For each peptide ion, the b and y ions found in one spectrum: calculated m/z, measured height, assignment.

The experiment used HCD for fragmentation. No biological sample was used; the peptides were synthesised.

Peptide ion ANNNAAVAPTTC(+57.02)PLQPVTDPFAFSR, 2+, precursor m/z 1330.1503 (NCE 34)
    175.119; 0.07 [y(1)]
    186.087; 0.05 [b(2)]
    262.151; 0.02 [y(2)]
    300.130; 0.06 [b(3)]
    409.219; 0.02 [y(3)]
    414.173; 0.05 [b(4)]
    480.257; 0.03 [y(4)]
    485.210; 0.09 [b(5)]
    556.247; 0.04 [b(6)]
    655.316; 0.02 [b(7)]
    724.378; 1.00 [y(6)]
    839.405; 0.03 [y(7)]
    940.452; 0.03 [y(8)]
    1136.573; 0.20 [y(10)]
    1264.632; 0.03 [y(11)]
    1474.769; 0.07 [y(13)]
    1933.948; 0.05 [y(17)]
    1935.923; 0.10 [b(19)]

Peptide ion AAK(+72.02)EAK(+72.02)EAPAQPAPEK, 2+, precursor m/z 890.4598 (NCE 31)
    143.081; 0.06 [b(2)]
    147.113; 0.13 [y(1)]
    276.155; 0.05 [y(2)]
    343.198; 0.88 [b(3)]
    373.208; 0.86 [y(3)]
    444.245; 0.14 [y(4)]
    472.240; 0.48 [b(4)]
    541.298; 1.00 [y(5)]
    543.277; 0.33 [b(5)]
    556.285; 0.02 [b(10)^2]
    620.314; 0.02 [b(11)^2]
    669.357; 0.04 [y(6)]
    719.365; 0.01 [y(13)^2]
    740.394; 0.04 [y(7)]
    743.393; 0.15 [b(6)]
    819.423; 0.03 [y(14)^2]
    837.446; 0.83 [y(8)]
    872.436; 0.21 [b(7)]
    908.484; 0.55 [y(9)]
    943.473; 0.09 [b(8)]
    1037.526; 0.37 [y(10)]
    1040.526; 0.02 [b(9)]
    1111.563; 0.01 [b(10)]
    1237.642; 0.28 [y(11)]
    1239.622; 0.06 [b(11)]
    1308.679; 0.21 [y(12)]
    1437.722; 0.16 [y(13)]

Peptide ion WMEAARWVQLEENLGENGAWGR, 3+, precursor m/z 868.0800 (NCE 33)
    175.119; 0.59 [y(1)]
    318.127; 0.48 [b(2)]
    373.176; 0.05 [b(6)^2]
    447.170; 0.37 [b(3)]
    518.207; 0.14 [b(4)]
    1007.498; 0.09 [y(17)^2]
    1043.017; 1.00 [y(18)^2]
    1078.535; 0.96 [y(19)^2]
    1143.057; 0.87 [y(20)^2]
    1208.577; 0.38 [y(21)^2]

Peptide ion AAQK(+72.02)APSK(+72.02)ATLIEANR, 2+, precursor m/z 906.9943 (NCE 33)
    143.081; 0.04 [b(2)]
    175.119; 0.04 [y(1)]
    271.140; 0.08 [b(3)]
    289.162; 0.02 [y(2)]
    360.199; 0.07 [y(3)]
    471.256; 0.15 [b(4)]
    489.242; 0.08 [y(4)]
    542.293; 0.07 [b(5)]
    544.309; 0.01 [y(9)^2]
    602.326; 0.05 [y(5)]
    636.351; 0.04 [y(11)^2]
    671.870; 0.01 [y(12)^2]
    715.410; 0.04 [y(6)]
    816.457; 0.06 [y(7)]
    887.495; 0.10 [y(8)]
    1087.611; 0.03 [y(9)]
    1098.579; 0.15 [b(10)]
    1174.643; 0.05 [y(10)]
    1211.663; 0.01 [b(11)]
    1271.695; 1.00 [y(11)]
    1324.747; 0.01 [b(12)]
    1342.733; 0.28 [y(12)]
    1542.849; 0.05 [y(13)]

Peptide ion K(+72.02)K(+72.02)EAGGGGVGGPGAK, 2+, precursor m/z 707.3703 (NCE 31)
    147.113; 0.89 [y(1)]
    218.150; 0.84 [y(2)]
    275.171; 0.04 [y(3)]
    372.224; 0.32 [y(4)]
    401.239; 1.00 [b(2)]
    415.206; 0.03 [b(8)^2]
    429.246; 0.31 [y(5)]
    486.267; 0.61 [y(6)]
    530.282; 0.64 [b(3)]
    570.288; 0.01 [b(12)^2]
    585.336; 0.08 [y(7)]
    598.799; 0.01 [b(13)^2]
    601.319; 0.26 [b(4)]
    607.312; 0.05 [y(14)^2]
    642.357; 0.15 [y(8)]
    658.341; 0.06 [b(5)]
    699.378; 0.32 [y(9)]
    715.362; 0.02 [b(6)]
    756.400; 0.32 [y(10)]
    772.384; 0.01 [b(7)]
    813.421; 0.66 [y(11)]
    884.458; 0.77 [y(12)]
    928.473; 0.01 [b(9)]
    985.495; 0.01 [b(10)]
    1013.501; 0.77 [y(13)]
    1213.617; 0.05 [y(14)]

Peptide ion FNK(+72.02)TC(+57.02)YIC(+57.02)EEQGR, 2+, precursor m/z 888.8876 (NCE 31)
    175.119; 1.00 [y(1)]
    232.140; 0.21 [y(2)]
    262.119; 0.10 [b(2)]
    360.199; 0.19 [y(3)]
    389.661; 0.03 [y(6)^2]
    489.242; 0.19 [y(4)]
    500.234; 0.04 [b(7)^2]
    563.282; 0.10 [b(4)]
    618.284; 0.16 [y(5)]
    773.321; 0.08 [b(11)^2]
    815.353; 0.16 [y(12)^2]
    999.460; 0.03 [b(7)]
    1288.534; 0.01 [b(9)]
    1515.657; 0.01 [y(11)]

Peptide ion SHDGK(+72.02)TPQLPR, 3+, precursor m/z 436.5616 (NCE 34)
    136.589; 0.01 [y(2)^2]
    175.119; 0.46 [y(1)]
    225.098; 0.52 [b(2)]
    272.172; 0.35 [y(2)]
    299.135; 0.03 [b(5)^2]
    305.687; 0.24 [y(5)^2]
    340.125; 0.21 [b(3)]
    349.659; 0.09 [b(6)^2]
    385.256; 0.38 [y(3)]
    397.147; 0.12 [b(4)]
    513.314; 0.39 [y(4)]
    567.283; 0.02 [b(10)^2]
    597.263; 0.23 [b(5)]
    610.367; 1.00 [y(5)]
    698.310; 0.10 [b(6)]
    711.415; 0.04 [y(6)]

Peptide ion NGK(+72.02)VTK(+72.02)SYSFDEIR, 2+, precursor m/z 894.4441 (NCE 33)
    172.072; 0.09 [b(2)]
    175.119; 1.00 [y(1)]
    288.203; 0.41 [y(2)]
    417.246; 0.43 [y(3)]
    471.256; 0.07 [b(4)]
    532.273; 0.14 [y(4)]
    555.277; 0.17 [b(9)^2]
    766.373; 0.30 [y(6)]
    929.436; 0.31 [y(7)]
    1016.468; 0.71 [y(8)]
    1216.584; 0.24 [y(9)]
    1317.632; 0.40 [y(10)]
    1416.701; 0.08 [y(11)]

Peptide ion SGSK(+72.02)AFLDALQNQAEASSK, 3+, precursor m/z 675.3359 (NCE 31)
    145.061; 0.10 [b(2)]
    147.113; 0.33 [y(1)]
    161.092; 0.21 [y(3)^2]
    234.145; 0.35 [y(2)]
    261.132; 0.04 [y(5)^2]
    321.177; 0.54 [y(3)]
    360.680; 0.04 [y(7)^2]
    382.203; 0.14 [b(7)^2]
    392.214; 0.43 [y(4)]
    417.701; 0.18 [y(8)^2]
    432.209; 0.53 [b(4)]
    439.716; 0.07 [b(8)^2]
    475.235; 0.26 [b(9)^2]
    481.731; 0.06 [y(9)^2]
    503.246; 0.38 [b(5)]
    521.257; 0.33 [y(5)]
    592.294; 0.70 [y(6)]
    650.314; 0.35 [b(6)]
    720.352; 0.45 [y(7)]
    752.376; 0.14 [b(14)^2]
    761.381; 0.02 [y(14)^2]
    763.398; 0.05 [b(7)]
    834.395; 1.00 [y(8)]
    878.425; 0.18 [b(8)]
    949.463; 0.30 [b(9)]
    962.454; 0.43 [y(9)]
    1075.538; 0.07 [y(10)]
    1190.605; 0.06 [b(11)]
    1261.602; 0.12 [y(12)]
    1521.754; 0.02 [y(14)]